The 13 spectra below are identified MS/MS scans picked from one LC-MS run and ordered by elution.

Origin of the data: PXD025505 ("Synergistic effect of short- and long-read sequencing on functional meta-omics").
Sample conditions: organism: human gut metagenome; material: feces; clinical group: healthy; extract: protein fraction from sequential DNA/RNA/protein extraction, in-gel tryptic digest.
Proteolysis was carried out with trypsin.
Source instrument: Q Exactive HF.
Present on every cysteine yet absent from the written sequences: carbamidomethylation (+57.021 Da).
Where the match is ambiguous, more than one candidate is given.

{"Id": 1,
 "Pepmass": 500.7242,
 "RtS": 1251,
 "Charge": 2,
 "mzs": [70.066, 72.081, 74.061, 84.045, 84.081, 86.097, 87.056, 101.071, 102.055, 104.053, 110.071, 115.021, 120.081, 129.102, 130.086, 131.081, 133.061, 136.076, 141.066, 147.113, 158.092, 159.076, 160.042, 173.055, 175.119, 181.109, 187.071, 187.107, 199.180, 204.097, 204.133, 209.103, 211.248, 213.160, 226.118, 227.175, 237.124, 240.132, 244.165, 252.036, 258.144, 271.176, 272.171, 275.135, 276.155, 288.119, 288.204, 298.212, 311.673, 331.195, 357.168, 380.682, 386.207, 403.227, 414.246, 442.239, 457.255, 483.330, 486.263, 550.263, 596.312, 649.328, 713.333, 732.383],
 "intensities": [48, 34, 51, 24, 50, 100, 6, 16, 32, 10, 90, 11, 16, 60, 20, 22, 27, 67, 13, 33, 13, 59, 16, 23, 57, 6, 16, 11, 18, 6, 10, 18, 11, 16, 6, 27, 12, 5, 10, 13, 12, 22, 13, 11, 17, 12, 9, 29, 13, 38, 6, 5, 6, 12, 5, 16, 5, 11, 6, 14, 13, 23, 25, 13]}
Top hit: TGEYM(ox)ERV (confidence 98%)
Intensity explained: 29% | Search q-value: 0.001 | Order not fixed by the main ion series: T1-G2, E6-V8
Ion assignments: {"136.076": "Imm-Y", "159.076": "b2", "74.061": "a1", "72.081": "Imm-V", "102.055": "Imm-E", "713.333": "y5", "84.045": "Imm-E-18", "649.328": "y5-64", "131.081": "a2", "550.263": "y4", "141.066": "b2-18", "403.227": "y3", "288.119": "b3", "104.053": "Imm-M", "357.168": "y5^2", "486.263": "y4-64", "386.207": "y3-17"}

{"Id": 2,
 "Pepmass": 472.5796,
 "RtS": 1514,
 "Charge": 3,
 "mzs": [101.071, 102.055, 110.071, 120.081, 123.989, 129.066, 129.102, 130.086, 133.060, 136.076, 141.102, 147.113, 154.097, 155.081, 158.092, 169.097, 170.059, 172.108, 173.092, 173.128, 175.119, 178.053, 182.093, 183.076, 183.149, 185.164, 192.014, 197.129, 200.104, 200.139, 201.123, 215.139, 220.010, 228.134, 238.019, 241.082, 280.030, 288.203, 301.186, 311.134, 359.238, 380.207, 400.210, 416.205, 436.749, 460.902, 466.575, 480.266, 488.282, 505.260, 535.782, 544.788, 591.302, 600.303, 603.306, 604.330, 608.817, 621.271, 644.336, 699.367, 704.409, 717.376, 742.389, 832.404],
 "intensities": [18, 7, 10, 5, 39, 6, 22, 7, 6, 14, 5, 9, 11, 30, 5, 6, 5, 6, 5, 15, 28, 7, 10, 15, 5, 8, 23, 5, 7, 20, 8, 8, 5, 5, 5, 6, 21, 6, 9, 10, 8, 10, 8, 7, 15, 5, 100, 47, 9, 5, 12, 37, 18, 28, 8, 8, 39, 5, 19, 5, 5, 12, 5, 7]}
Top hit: QAQESIRDEALR (confidence 99%)
Intensity explained: 55% | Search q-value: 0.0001 | Order not fixed by the main ion series: none
Ion assignments: {"466.575": "precursor-18^3", "480.266": "y8^2", "608.817": "y10^2", "544.788": "y9^2", "175.119": "y1", "600.303": "y10-17^2", "644.336": "y11^2", "101.071": "a1", "173.128": "internal SI-28", "436.749": "y7^2", "183.076": "b2-17", "535.782": "y9-18^2", "182.093": "b2-18", "380.207": "y6^2", "311.134": "b3-17", "488.282": "y4", "359.238": "y3", "201.123": "internal SI", "603.306": "y5", "102.055": "Imm-E", "200.104": "b2", "288.203": "y2", "172.108": "a2", "158.092": "y1-17", "742.389": "y6-17"}

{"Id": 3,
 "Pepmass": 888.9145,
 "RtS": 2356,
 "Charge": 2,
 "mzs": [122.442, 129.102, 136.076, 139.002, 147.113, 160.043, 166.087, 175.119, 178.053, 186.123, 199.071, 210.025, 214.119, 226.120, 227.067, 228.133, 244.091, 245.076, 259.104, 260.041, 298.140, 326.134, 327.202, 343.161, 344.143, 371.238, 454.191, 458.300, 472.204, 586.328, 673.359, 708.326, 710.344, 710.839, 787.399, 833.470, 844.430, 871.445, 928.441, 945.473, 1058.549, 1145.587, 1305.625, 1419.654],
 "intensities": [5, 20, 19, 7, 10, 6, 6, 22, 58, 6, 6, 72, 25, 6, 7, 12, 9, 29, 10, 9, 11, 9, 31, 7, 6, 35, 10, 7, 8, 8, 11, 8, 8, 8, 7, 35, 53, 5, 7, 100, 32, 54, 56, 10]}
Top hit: EDVQCSITGNSTNPVR (confidence 99%)
Intensity explained: 55% | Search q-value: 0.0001 | Order not fixed by the main ion series: E1-D2, T12-N13, P14-V15
Ion assignments: {"945.473": "y9", "1305.625": "y12", "1145.587": "y11", "844.430": "y8", "371.238": "y3", "1058.549": "y10", "245.076": "b2", "175.119": "y1", "228.133": "internal VQ", "673.359": "y6", "454.191": "b4-18", "259.104": "internal GNS", "326.134": "b3-18", "472.204": "b4", "586.328": "y5", "343.161": "internal DVQ", "787.399": "y7", "928.441": "y9-17", "227.067": "b2-18", "344.143": "b3"}

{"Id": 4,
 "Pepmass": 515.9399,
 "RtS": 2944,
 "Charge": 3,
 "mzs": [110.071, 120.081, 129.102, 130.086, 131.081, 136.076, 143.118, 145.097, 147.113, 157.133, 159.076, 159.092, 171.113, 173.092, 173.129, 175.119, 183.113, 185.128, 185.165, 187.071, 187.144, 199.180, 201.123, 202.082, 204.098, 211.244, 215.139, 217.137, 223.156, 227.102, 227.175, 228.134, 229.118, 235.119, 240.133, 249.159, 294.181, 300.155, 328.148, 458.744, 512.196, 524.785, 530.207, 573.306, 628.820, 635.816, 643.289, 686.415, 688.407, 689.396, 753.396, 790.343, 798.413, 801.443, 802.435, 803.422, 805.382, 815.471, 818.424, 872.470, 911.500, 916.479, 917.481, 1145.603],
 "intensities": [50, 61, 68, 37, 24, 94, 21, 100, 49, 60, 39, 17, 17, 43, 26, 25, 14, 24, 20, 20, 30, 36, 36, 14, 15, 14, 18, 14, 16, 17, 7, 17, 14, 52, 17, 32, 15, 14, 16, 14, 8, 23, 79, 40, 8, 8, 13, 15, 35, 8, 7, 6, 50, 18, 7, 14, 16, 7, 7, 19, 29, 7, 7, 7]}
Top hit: TAVEPHIGGVQYFK (confidence 99%)
Intensity explained: 43% | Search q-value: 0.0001 | Order not fixed by the main ion series: T1-A2, V3-E4, G8-Y12
Ion assignments: {"145.097": "a2", "136.076": "Imm-Y", "129.102": "y1-18", "120.081": "Imm-F", "110.071": "Imm-H", "798.413": "y7", "147.113": "y1", "173.092": "b2", "573.306": "y10^2", "130.086": "y1-17", "911.500": "y8", "524.785": "y9^2", "228.134": "internal IGG", "294.181": "y2", "300.155": "internal AVE", "628.820": "y11-18^2", "1145.603": "y10"}

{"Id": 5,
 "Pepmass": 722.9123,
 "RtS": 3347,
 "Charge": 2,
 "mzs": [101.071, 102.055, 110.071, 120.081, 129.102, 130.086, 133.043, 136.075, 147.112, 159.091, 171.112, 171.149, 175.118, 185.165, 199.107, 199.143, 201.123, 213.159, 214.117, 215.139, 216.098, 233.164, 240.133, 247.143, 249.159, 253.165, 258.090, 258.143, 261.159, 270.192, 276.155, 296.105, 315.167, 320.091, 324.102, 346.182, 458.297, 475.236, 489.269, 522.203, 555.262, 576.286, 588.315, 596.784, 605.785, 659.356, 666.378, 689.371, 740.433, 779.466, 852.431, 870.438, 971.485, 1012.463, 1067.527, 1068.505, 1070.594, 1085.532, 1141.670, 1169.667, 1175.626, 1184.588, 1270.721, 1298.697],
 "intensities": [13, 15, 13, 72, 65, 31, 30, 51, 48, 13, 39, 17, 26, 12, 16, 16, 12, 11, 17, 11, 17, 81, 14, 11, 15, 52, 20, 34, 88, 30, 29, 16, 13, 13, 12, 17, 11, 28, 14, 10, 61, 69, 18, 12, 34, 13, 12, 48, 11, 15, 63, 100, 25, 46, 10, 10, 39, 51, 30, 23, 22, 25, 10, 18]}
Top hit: LRPLIESFGGVEK (confidence 99%)
Intensity explained: 31% | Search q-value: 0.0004 | Order not fixed by the main ion series: L1-R2, P3-F8
Ion assignments: {"120.081": "Imm-F", "129.102": "y1-18", "253.165": "b2-17", "147.112": "y1", "1070.594": "b10", "258.143": "y2-18", "130.086": "y1-17", "1141.670": "a11", "270.192": "b2", "276.155": "y2", "1169.667": "b11", "1175.626": "y11", "588.315": "y11^2", "1298.697": "b12", "214.117": "internal GGV", "102.055": "Imm-E", "489.269": "y5"}

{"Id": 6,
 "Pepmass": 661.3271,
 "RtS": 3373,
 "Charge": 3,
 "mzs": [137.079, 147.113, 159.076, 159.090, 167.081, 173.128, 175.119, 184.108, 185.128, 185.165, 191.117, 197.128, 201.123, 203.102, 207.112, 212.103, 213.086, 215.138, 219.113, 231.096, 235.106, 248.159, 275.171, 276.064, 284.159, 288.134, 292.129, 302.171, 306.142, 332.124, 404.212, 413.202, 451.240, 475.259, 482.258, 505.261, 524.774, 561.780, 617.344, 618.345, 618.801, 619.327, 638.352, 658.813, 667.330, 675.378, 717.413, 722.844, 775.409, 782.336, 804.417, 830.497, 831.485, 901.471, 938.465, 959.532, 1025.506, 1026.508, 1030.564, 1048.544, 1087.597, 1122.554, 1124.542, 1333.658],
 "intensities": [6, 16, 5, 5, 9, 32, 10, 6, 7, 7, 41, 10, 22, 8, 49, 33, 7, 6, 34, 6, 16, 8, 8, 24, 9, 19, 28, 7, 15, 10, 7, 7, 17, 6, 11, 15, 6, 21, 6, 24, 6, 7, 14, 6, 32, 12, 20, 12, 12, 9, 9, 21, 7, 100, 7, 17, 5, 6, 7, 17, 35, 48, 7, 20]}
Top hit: FASLTEPNPSYHGVSFTK (confidence 99%)
Intensity explained: 34% | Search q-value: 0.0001 | Order not fixed by the main ion series: F1-A2, L4-E6, G13-V14, S15-F16
Ion assignments: {"1122.554": "y10", "191.117": "a2", "219.113": "b2", "667.330": "y12^2", "561.780": "y10^2", "1333.658": "y12", "288.134": "b3-18", "147.113": "y1", "306.142": "b3", "638.352": "y6", "722.844": "y13-18^2", "775.409": "y7", "482.258": "y4", "284.159": "internal SLT-18", "248.159": "y2", "938.465": "y8", "302.171": "internal SLT", "658.813": "y12-17^2", "618.801": "y11^2", "1026.508": "y9 isotope", "1025.506": "y9"}
Another precursor seems to contribute: DCFPESLSVNR [z=2] - y1 175.119, b2 276.064, y4 475.259, y6 675.378, y7 804.417, y8 901.471, y9 1048.544

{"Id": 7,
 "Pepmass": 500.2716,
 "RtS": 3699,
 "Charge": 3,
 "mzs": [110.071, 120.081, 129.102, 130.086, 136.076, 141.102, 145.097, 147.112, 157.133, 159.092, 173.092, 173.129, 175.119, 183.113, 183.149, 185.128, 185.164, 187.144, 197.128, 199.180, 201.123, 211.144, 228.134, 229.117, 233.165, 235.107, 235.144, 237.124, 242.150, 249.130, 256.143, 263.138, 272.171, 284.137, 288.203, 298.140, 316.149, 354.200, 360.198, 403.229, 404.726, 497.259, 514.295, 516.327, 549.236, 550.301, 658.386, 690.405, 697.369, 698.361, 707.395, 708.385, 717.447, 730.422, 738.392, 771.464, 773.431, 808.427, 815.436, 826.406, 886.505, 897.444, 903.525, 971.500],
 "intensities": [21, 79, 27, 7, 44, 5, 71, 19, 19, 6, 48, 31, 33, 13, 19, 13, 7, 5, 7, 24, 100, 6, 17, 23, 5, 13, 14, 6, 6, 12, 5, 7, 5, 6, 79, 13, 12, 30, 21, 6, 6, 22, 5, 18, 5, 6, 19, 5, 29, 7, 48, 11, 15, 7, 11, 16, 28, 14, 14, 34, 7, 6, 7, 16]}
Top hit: DLSIVYTPLHGAGR (confidence 99%)
Intensity explained: 34% | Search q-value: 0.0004 | Order not fixed by the main ion series: D1-L2, I4-V5, P8-L9, G11-G13
Ion assignments: {"201.123": "a2", "707.395": "y7", "136.076": "Imm-Y", "175.119": "y1", "354.200": "y7^2", "229.117": "b2", "497.259": "y5", "360.198": "y4", "110.071": "Imm-H", "971.500": "y9", "808.427": "y8", "298.140": "b3-18", "249.130": "y5^2", "316.149": "b3", "404.726": "y8^2"}

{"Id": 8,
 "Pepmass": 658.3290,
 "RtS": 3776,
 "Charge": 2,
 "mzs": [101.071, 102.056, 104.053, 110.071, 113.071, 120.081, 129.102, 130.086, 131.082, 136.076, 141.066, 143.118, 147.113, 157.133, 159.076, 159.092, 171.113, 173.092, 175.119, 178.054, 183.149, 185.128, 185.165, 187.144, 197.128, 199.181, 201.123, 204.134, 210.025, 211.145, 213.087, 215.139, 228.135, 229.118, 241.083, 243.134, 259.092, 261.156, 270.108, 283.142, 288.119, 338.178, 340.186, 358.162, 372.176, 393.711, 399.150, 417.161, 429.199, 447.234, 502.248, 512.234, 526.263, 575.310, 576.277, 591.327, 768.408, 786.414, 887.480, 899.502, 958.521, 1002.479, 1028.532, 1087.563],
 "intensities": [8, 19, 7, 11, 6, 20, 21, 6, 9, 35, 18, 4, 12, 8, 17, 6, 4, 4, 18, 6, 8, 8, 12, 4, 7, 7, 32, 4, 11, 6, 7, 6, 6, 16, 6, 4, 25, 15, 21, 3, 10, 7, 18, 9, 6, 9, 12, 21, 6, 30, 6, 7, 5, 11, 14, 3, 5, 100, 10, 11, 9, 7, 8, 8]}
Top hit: GTEEIPLEWGGK (confidence 99%)
Intensity explained: 59% | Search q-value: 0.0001 | Order not fixed by the main ion series: G1-T2, P6-L7
Ion assignments: {"786.414": "y7", "447.234": "y4", "259.092": "internal EE", "129.102": "y1-18", "270.108": "b3-18", "417.161": "b4", "102.056": "Imm-E", "340.186": "internal EIP", "141.066": "b2-18", "159.076": "b2", "261.156": "y3", "576.277": "y5", "399.150": "b4-18", "147.113": "y1", "899.502": "y8", "288.119": "b3", "131.082": "a2", "393.711": "y7^2", "183.149": "internal IP-28", "1028.532": "y9", "512.234": "b5-18", "241.083": "internal EE-18", "215.139": "internal EI-28", "211.145": "internal IP", "159.092": "Imm-W", "130.086": "y1-17", "372.176": "internal EEI", "768.408": "y7-18", "526.263": "internal PLEW", "243.134": "internal EI", "204.134": "y2"}

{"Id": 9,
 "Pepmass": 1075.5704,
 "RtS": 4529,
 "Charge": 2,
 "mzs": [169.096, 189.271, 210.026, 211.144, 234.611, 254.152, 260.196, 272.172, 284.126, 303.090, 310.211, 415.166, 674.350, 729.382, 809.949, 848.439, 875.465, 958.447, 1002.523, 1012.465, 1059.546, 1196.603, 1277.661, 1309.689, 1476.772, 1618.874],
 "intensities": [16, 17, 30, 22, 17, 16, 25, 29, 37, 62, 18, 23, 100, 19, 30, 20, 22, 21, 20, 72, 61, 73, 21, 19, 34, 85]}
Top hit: LTGEMPLVLHGGTGIPADMIK (confidence 90%)
Intensity explained: 60% | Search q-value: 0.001 | Order not fixed by the main ion series: L1-E4, P6-V8, G12-I15, P16-M19, I20-K21
Ion assignments: {"674.350": "y6", "1618.874": "y16", "1196.603": "y12", "1059.546": "y11", "1476.772": "b15", "809.949": "y16^2", "260.196": "y2", "211.144": "internal PL", "875.465": "y17^2", "1002.523": "y10", "1309.689": "y13", "310.211": "internal PLV", "254.152": "b3-18", "169.096": "internal PA"}

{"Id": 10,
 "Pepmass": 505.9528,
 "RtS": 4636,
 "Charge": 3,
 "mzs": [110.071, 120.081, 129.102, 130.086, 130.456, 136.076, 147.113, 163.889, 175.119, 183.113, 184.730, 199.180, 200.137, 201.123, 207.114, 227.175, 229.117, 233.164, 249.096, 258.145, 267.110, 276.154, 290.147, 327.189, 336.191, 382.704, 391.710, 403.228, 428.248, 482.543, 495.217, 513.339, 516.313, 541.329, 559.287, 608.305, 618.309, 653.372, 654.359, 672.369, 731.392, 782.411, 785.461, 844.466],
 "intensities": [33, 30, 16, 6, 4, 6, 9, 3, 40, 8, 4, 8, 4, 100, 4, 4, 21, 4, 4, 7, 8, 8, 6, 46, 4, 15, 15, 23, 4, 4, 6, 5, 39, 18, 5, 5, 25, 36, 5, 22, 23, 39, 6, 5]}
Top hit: KADIIMILINDEK (confidence 99%)
Intensity explained: 25% | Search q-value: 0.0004 | Order not fixed by the main ion series: K1-A2, D3-I4, I9-D11
Ion assignments: {"618.309": "y5", "731.392": "y6", "672.369": "b6", "541.329": "b5", "129.102": "y1-18", "147.113": "y1", "183.113": "b2-17", "276.154": "y2", "258.145": "y2-18", "785.461": "b7", "130.086": "y1-17", "513.339": "a5", "844.466": "y7", "654.359": "b6-18", "428.248": "b4", "200.137": "b2"}

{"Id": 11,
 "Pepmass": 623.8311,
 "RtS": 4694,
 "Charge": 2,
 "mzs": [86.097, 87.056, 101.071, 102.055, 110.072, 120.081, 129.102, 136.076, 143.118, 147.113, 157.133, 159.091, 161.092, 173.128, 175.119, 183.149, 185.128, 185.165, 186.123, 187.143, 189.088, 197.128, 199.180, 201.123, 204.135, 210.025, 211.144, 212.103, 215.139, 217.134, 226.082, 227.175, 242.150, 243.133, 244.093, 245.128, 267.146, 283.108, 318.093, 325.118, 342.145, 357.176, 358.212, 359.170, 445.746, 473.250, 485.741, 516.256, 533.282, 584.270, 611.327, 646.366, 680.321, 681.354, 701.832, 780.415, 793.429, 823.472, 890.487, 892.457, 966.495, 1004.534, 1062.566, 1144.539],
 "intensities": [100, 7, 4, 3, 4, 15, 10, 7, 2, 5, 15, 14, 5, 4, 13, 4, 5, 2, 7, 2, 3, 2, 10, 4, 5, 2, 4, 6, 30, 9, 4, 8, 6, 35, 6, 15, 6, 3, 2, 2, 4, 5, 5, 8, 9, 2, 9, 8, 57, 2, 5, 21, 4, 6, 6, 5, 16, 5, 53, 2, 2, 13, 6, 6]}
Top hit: IENPFIPFNR (confidence 95%)
Intensity explained: 69% | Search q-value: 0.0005 | Order not fixed by the main ion series: I1-E2, P7-N9
Ion assignments: {"86.097": "Imm-L/I", "533.282": "y4", "890.487": "y7", "243.133": "b2", "215.139": "a2", "646.366": "y5", "793.429": "y6", "120.081": "Imm-F", "245.128": "internal PF", "1004.534": "y8", "175.119": "y1", "217.134": "internal PF-28", "445.746": "y7^2", "359.170": "internal NPF", "516.256": "y4-17", "87.056": "Imm-N", "212.103": "internal NP", "244.093": "internal EN", "357.176": "b3", "358.212": "internal PFI", "226.082": "internal EN-18", "183.149": "internal IP-28", "211.144": "internal IP", "102.055": "Imm-E", "584.270": "b5-17"}

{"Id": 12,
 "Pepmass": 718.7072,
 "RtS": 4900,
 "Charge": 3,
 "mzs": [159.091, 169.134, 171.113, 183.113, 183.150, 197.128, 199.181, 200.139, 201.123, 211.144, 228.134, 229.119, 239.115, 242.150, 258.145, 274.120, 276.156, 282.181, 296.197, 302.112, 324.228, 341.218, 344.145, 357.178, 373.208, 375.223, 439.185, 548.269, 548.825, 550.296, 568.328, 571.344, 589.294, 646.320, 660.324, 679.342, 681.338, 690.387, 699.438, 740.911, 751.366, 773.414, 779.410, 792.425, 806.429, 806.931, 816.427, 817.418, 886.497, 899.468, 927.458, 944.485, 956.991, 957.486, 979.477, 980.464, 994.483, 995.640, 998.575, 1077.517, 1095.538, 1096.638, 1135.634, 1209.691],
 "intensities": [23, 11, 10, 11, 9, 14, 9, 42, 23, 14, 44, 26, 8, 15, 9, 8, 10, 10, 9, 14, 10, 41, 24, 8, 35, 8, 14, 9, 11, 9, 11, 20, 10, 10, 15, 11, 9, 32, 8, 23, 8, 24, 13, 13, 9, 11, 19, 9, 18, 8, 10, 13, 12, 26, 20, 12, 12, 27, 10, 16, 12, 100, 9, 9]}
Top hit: GALDWMTPFHDAIKPVVEK (confidence 99%)
Intensity explained: 29% | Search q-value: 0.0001 | Order not fixed by the main ion series: G1-L3, P8-F9, D11-I13, P15-V16, E18-K19
Ion assignments: {"341.218": "y6-18^2", "690.387": "y12^2", "957.486": "y16^2 isotope", "740.911": "y13^2", "159.091": "Imm-W", "571.344": "y5", "242.150": "b3", "956.991": "y16^2", "568.328": "y10^2", "806.931": "y14^2 isotope", "998.575": "y9", "276.156": "y2", "806.429": "y14^2", "296.197": "internal PVV", "258.145": "y2-18", "681.338": "internal PFHDAI", "1135.634": "y10", "357.178": "b4", "899.468": "y15^2", "699.438": "y6", "375.223": "y3"}

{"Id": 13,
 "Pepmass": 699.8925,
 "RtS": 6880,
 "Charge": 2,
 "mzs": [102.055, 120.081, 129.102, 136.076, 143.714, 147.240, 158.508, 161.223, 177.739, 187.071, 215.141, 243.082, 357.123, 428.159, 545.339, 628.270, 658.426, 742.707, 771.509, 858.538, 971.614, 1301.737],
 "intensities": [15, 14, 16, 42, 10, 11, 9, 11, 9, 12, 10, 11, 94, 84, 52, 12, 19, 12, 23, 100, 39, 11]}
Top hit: (pyro)-QMNALSLLGLLSR (confidence 99%)
Intensity explained: 71% | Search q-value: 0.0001 | Order not fixed by the main ion series: Q1-M2, G9-R13
Ion assignments: {"858.538": "y8", "357.123": "b3", "428.159": "b4", "545.339": "y5", "971.614": "y9", "771.509": "y7", "658.426": "y6", "628.270": "b6", "243.082": "b2"}